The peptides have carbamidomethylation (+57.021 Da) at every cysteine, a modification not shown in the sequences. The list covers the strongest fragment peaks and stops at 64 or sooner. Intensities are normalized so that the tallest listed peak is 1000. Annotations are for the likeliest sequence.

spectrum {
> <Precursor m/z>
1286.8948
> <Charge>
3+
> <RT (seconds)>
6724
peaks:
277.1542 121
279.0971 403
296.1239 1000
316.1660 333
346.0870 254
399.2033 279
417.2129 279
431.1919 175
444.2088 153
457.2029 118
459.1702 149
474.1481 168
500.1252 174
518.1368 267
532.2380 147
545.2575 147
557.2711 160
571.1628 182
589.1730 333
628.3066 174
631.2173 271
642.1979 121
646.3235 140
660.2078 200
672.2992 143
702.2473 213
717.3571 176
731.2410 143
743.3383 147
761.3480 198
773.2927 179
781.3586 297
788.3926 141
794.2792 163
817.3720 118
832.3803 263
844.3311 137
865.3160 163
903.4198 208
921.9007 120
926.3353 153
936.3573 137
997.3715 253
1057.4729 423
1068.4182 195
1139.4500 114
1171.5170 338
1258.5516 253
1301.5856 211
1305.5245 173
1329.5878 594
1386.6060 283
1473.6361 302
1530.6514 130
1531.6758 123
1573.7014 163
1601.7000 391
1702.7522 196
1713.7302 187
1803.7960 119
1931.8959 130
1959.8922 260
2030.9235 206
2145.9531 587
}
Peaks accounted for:
* 296.1239 = y2
* 926.3353 = y8
* 997.3715 = y9
* 1068.4182 = y10
* 1139.4500 = y11
* 1713.7302 = y17
* 781.3586 = b7
* 1057.4729 = b9
* 1171.5170 = b10
* 1258.5516 = b11
* 1329.5878 = b12
* 1386.6060 = b13
* 1473.6361 = b14
* 1530.6514 = b15
* 1601.7000 = b16
* 1702.7522 = b17
* 1803.7960 = b18
* 1959.8922 = b20
* 2030.9235 = b21
* 2145.9531 = b22
* 279.0971 = y2-NH3
* 921.9007 = b19-H2O++
* 1301.5856 = a12
* 1573.7014 = a16
* 1931.8959 = a20
* 277.1542 = internal LY
* 316.1660 = internal PFA
* 346.0870 = internal DDD
* 417.2129 = internal PFAT
* 431.1919 = internal ADPF
* 459.1702 = internal DDDL
Proposed peptide: GFGSEFRFENSAGSGATTGVADPFATSAAAAGDDDDLYN (99%)
PTMs: none
Molecular formula: C165H236N44O64
Monoisotopic mass: 3857.6565 Da
Error: +1.6 ppm
Explained intensity: 60%
Cleavages seen: 19 of 38
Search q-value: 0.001

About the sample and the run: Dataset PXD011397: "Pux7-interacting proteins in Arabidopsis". Species sampled: Arabidopsis thaliana. Sample details: material: seedlings; medium: liquid GM medium; extract: GFP-Trap pull-down eluate. Proteolytic enzyme: trypsin. Which instrument and fragmentation? Q Exactive and HCD.